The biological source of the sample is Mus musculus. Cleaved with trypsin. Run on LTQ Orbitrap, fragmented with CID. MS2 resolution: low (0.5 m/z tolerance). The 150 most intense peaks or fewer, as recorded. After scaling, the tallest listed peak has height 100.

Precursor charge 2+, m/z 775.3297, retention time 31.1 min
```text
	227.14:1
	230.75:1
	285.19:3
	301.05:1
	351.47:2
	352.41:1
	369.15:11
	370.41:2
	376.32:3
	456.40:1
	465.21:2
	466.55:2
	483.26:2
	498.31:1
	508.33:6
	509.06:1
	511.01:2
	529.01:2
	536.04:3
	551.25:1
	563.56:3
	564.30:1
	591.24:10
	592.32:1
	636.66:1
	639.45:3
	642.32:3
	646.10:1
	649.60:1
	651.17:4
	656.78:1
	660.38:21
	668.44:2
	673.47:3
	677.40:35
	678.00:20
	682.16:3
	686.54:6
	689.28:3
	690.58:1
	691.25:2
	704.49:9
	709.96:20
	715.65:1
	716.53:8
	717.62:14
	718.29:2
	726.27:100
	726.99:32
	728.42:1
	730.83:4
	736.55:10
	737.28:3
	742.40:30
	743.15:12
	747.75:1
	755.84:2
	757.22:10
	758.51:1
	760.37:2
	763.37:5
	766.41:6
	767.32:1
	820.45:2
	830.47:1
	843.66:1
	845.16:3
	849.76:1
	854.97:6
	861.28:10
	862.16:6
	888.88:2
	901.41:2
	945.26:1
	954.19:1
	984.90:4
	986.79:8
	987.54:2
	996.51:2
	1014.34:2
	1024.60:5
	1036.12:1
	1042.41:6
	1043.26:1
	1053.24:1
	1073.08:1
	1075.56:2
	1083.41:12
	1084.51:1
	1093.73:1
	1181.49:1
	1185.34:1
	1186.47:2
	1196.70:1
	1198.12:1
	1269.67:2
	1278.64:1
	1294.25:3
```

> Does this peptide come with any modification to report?
Yes; phosphorylation on T5 and phosphorylation on S9.

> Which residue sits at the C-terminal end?
It is arginine (R).

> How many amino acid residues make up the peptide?
Length: 12 residues.

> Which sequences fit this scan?
VRHDT(+79.97)PDLS(+79.97)PPR
Match confidence: secure, 99%

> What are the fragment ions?
369.15: y3 | 376.32: b3-NH3 | 508.33: b4 | 536.04: y4 | 591.24: b5-H3PO4 | 592.32: b5-H3PO4 iso1 | 689.28: b5 | 726.27: precursor-H3PO4²⁺ | 763.37: y7-H3PO4 | 766.41: precursor-H2O²⁺ | 861.28: y7 | 862.16: y7 iso1 | 901.41: b7 | 996.51: b8-H2O | 1042.41: y8 | 1043.26: y8 iso1 | 1083.41: b9-H3PO4 | 1084.51: b9-H3PO4 iso1

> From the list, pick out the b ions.
b4, b5 and b7.

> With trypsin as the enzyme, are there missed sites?
The enzyme failed to cut after R2, giving a count of 1.